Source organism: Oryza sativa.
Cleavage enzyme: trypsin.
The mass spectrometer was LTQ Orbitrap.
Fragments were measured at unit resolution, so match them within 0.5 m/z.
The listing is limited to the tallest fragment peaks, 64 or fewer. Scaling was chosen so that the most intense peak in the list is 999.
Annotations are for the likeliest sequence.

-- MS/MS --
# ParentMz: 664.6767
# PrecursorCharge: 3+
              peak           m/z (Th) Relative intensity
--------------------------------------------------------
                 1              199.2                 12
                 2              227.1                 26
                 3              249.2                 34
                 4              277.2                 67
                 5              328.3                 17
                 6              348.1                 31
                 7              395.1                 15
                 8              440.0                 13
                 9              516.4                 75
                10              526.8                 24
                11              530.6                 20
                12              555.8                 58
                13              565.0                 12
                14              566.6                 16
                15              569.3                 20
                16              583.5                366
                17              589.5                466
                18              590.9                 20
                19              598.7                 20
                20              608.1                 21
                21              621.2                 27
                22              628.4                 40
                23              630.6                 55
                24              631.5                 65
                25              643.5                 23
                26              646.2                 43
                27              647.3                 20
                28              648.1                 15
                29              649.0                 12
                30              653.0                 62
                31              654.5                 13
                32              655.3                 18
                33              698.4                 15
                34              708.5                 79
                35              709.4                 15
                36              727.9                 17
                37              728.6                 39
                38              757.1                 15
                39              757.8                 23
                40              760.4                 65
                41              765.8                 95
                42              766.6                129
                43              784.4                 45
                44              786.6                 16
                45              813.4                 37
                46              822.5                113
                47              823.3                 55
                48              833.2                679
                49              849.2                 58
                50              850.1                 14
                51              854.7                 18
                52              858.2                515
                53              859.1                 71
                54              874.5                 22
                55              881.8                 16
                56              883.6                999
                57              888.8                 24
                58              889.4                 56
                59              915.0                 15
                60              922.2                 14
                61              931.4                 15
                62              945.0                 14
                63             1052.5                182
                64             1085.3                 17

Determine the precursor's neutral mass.
The expression (m/z − 1.00728) × 3 evaluates to 1991.008 Da.

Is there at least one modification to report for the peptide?
Yes, namely carbamidomethylation on C6.

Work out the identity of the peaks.
y12++ (784.4); y13++ +P (833.2); y14++ +T (883.6); y14+++ (589.5); b2 +LI (227.1); b13++ (766.6); b10++ or y14-H2O+++ (583.5)

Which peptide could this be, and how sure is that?
LITPIC(cam)PHYAEHVWQK [0.99]

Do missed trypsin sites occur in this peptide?
There are none.

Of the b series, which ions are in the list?
b2 and b13.

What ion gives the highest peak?
m/z 883.6 is due to y14++, that is, the last 14 residues (TPICPHYAEHVWQK), charge 2+.

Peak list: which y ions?
y12, y13 and y14.